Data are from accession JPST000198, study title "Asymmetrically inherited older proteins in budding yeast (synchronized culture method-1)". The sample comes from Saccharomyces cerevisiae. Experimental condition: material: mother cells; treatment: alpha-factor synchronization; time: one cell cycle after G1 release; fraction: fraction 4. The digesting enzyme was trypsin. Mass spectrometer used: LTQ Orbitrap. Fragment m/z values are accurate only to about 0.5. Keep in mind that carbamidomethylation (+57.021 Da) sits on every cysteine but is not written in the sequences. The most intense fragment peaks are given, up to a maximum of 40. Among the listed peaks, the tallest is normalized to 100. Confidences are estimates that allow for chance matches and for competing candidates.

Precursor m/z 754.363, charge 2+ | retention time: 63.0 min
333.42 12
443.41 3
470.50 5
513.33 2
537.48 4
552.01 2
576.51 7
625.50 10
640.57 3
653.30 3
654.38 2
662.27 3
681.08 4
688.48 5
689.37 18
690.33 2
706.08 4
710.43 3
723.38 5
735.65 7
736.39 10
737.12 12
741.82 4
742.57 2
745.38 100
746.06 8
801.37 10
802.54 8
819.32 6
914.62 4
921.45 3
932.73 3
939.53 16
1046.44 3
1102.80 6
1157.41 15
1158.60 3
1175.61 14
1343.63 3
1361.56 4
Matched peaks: 333.42 -> y2 +WK | 576.51 -> y4 +NE | 689.37 -> y5 +L | 939.53 -> y7 +HI | 470.50 -> y7++ | 1102.80 -> y8 +Y | 552.01 -> y8++ | 625.50 -> y9++ +F | 819.32 -> b6 | 932.73 -> b7 +L | 1046.44 -> b8 +N | 1175.61 -> b9 +E | 1361.56 -> b10 +W | 921.45 -> y7-H2O | 688.48 -> b5-H2O | 801.37 -> b6-H2O | 914.62 -> b7-H2O | 1157.41 -> b9-H2O | 1343.63 -> b10-H2O | 745.38 -> p-H2O++ | 690.33 -> y5 isotope
Top hit: EEFYHILNEWK
Confidence: very strong
Modified residues: none
Formula: C72H98N16O20
Calculated mass: 1506.7143 Da
Residues the ladder does not order: H5-I6